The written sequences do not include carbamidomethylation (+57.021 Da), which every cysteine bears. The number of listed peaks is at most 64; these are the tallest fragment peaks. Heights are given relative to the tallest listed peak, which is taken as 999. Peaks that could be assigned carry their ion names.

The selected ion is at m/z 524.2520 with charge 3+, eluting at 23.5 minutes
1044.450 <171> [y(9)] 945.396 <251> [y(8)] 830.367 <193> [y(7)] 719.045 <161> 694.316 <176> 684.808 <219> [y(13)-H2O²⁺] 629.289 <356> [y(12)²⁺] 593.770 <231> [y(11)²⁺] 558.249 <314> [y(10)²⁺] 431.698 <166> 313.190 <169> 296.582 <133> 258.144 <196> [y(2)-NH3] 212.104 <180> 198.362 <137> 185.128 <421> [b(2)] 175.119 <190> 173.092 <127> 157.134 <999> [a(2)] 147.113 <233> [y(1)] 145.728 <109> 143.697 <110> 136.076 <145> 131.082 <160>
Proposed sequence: ALEAAAVDHSSDEQK
Reliability: very strong, 99%
Close rivals: none found
Mods: none | Formula: C64H103N19O27 | Theoretical neutral mass: 1569.7271 Da | Precursor mass error: +4.5 ppm | Share of listed intensity explained: 65% | Backbone bonds with an ion: 8 of 14

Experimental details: Proteins were cut into peptides with trypsin. MS used: Orbitrap Fusion Lumos.